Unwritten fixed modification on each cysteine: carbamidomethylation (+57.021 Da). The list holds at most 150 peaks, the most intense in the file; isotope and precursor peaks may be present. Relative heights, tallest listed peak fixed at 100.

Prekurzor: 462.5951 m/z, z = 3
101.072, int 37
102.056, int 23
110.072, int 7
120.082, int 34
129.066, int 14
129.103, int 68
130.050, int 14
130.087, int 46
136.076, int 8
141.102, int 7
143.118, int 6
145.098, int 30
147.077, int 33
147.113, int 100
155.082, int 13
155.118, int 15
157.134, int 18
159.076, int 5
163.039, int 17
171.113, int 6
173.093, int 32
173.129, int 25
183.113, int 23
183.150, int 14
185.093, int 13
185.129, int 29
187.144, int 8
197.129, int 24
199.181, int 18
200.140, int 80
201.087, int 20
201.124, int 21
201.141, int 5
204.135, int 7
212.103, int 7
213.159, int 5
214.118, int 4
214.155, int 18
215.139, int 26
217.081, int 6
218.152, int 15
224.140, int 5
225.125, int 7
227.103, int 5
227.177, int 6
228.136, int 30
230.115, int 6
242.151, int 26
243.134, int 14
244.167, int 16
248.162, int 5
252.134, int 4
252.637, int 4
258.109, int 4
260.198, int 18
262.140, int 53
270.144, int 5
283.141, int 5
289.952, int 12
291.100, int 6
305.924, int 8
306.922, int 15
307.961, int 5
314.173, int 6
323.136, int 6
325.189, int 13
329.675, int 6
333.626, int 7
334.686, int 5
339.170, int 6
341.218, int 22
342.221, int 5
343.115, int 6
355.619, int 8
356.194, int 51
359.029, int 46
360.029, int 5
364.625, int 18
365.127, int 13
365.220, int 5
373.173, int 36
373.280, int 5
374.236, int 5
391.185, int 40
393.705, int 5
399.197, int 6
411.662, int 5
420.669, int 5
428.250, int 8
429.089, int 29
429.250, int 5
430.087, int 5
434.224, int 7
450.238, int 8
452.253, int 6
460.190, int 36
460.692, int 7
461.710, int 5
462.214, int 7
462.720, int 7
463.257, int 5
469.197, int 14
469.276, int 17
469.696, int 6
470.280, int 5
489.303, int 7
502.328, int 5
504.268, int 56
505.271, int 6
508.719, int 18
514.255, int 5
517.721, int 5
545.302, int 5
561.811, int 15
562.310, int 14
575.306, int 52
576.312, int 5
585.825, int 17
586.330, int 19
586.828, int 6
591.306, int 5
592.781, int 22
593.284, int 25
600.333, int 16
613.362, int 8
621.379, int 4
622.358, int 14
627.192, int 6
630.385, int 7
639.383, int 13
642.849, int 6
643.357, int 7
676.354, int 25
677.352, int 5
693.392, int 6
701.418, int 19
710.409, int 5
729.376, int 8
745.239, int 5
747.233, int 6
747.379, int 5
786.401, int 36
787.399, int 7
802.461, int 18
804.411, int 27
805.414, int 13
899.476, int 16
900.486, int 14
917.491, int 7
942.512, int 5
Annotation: imm(Q) (101.07), imm(E) (102.06), y(1)-H2O (129.10), y(1)-NH3 (130.09), y(1) (147.11), a(2) (200.14), a(2) isotope (201.14), internal-GAT-H2O (212.10), b(2) (228.14), internal-GAT (230.12), internal-LGA (242.15), y(2) (262.14), internal-AIE (314.17), y(6)-H2O^2 (329.68), b(3)-NH3 (339.17), b(3) (356.19), y(3)-H2O (373.17), y(3) (391.19), y(8)-H2O^2 (393.71), b(4)-NH3 (452.25), b(4) (469.28), b(4) isotope (470.28), y(4) (504.27), y(4) isotope (505.27), y(5) (575.31), y(5) isotope (576.31), b(6)-H2O (621.38), b(6)-NH3 (622.36), b(6) (639.38), y(6) (676.35), y(6) isotope (677.35), b(7)-NH3 (693.39), y(7)-H2O (729.38), y(8)-H2O (786.40), y(8)-H2O isotope (787.40), y(8) (804.41), y(8) isotope (805.41), y(9) (917.49)
Interpretation: NLQLLGATAIEDK, probability 99%
Modifications: none; Elemental formula: C60H104N16O21; Monoisotopic mass: 1384.7562 Da; Matched intensity: 42%; Bond coverage: 11 of 12; Protein's organism: Homo sapiens

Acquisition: Sample source (organism): Homo sapiens. Sample conditions: material: colorectal tissue, microdissected cells (FFPE); clinical group: adenoma. The sample was digested using trypsin. Frag. method: HCD.